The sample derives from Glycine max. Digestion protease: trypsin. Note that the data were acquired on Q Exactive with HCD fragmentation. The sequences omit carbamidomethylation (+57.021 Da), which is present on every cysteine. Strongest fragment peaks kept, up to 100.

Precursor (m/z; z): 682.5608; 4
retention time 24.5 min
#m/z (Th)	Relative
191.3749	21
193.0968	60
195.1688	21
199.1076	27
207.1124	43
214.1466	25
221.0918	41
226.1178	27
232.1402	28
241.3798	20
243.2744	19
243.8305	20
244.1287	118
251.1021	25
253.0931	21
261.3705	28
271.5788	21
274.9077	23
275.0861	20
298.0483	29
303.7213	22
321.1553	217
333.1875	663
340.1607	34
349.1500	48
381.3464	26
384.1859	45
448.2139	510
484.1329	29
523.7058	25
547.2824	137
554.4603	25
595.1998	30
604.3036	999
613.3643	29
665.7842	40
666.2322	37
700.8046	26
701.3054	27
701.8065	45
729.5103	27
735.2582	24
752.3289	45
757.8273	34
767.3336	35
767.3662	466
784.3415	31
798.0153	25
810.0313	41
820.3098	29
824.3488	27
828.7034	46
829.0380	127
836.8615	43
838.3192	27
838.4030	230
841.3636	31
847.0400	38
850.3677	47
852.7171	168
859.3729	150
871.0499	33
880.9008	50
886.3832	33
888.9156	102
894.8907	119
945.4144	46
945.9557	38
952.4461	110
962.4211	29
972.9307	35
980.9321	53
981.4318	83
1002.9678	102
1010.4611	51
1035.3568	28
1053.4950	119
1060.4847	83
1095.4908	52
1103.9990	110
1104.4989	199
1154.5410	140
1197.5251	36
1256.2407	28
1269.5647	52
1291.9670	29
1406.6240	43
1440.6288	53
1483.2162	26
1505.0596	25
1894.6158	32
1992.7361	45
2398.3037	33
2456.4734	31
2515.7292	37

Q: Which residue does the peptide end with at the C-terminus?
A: R = arginine.

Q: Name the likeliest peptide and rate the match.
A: TAAGGYSDDINKQHDTTNAYGVDTGR, 99%

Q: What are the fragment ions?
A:
mz,ion
604.3036,y6
333.1875,y3
448.2139,y4
767.3662,y7
838.4030,y8
1104.4989,y20++ 13C
1154.5410,y11
547.2824,y5
829.0380,y23+++ 13C
1053.4950,y10
244.1287,b3
1103.9990,y20++
952.4461,y9
888.9156,y16++
1002.9678,y18++
1060.4847,y19++
981.4318,b19++ 13C
193.0968,internal GY-CO
980.9321,b19++
1269.5647,y12
1095.4908,y20-NH3++
349.1500,internal NAY
828.7034,y23+++
945.4144,b18++
384.1859,y7++
1406.6240,y13
221.0918,internal GY
340.1607,b5-H2O
820.3098,b9-H2O
232.1402,y2
226.1178,b3-H2O
838.3192,b9
251.1021,internal YS
253.0931,internal HD

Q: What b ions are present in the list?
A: b3, b9, b18 and b19.

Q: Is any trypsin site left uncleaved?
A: 1; cleavage was missed after K12.